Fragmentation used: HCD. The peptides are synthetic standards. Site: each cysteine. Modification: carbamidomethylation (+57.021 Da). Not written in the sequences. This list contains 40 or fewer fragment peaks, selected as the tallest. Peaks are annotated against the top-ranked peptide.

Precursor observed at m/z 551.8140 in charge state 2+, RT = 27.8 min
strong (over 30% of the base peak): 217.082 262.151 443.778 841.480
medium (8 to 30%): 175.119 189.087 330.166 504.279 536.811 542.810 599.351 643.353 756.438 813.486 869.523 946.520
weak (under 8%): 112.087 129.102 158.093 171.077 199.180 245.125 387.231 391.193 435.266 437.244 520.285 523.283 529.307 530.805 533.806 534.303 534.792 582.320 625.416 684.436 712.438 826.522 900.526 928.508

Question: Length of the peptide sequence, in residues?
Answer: Number of residues: 9.

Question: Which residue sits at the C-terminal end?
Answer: That is arginine (R).

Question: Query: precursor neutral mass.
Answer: Multiplying (m/z − 1.00728) by 2 gives a neutral mass of 1101.613 Da.

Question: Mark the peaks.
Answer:
* 175.119 = y1 +R
* 262.151 = y2 +S
* 391.193 = y3 +E
* 504.279 = y4 +L
* 387.231 = y6^2+ +LR
* 443.778 = y7^2+ +I
* 217.082 = b2 +SE
* 330.166 = b3 +I
* 599.351 = b5 +LR
* 712.438 = b6 +L
* 841.480 = b7 +E
* 928.508 = b8 +S
* 158.093 = y1-NH3
* 245.125 = y2-NH3
* 643.353 = y5-NH3
* 756.438 = y6-NH3
* 869.523 = y7-NH3
* 435.266 = y7-NH3^2+
* 582.320 = b5-NH3
* 189.087 = a2
* 813.486 = a7
* 542.810 = prec-H2O^2+
* 112.087 = imm R-NH3

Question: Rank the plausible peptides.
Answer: SEILRLESR, probability 0.99

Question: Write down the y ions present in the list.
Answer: y1, y2, y3, y4, y6 and y7.